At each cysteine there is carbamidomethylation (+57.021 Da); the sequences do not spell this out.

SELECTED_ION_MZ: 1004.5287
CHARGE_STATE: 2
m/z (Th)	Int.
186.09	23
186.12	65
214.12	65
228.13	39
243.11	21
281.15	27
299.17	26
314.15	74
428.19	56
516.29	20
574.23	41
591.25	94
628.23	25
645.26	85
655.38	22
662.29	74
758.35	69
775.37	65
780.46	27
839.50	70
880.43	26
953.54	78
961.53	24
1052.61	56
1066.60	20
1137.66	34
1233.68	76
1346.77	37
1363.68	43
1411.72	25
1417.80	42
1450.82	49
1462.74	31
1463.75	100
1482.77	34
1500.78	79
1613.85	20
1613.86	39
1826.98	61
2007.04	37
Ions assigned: 281.15 (y(2)+ +VY), 961.53 (y(9)+), 1233.68 (y(12)+ +GSK), 1346.77 (y(13)+ +I), 1417.80 (y(14)+ +A), 186.09 (b(2)+ +NA), 314.15 (b(3)+ +Q), 428.19 (b(4)+ +N), 591.25 (b(5)+ +Y), 662.29 (b(6)+ +A), 775.37 (b(7)+ +I), 1500.78 (b(15)+), 1613.86 (b(16)+ +L), 1826.98 (b(18)+ +NV), 574.23 (b(5)-NH3+), 645.26 (b(6)-NH3+), 758.35 (b(7)-NH3+), 1411.72 (b(14)-H2O+), 1482.77 (b(15)-H2O+), 186.12 (internal-NV-CO), 214.12 (internal-NV), 228.13 (internal-LN), 243.11 (internal-QN), 299.17 (internal-ALN)
Assignment: NAQNYAIGSKPLTAALNVY
Est. probability: 99%
Alternatives: -
Mods: none; Error: +0.2 ppm; Cleavages seen: 11 of 18; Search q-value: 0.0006; Termini: one end was not made by the enzyme

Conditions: Sampled organism(s): Arabidopsis thaliana. Recorded for this sample: strain: Col-0; material: root; treatment: biotin 150 µM, 1 h; extract: streptavidin pull-down of biotinylated proteins. Protein digestion was performed with trypsin. Spectrometer: Q Exactive HF. These are deconvoluted peaks, so an ion of higher charge, the precursor included, can appear at its 1+ m/z.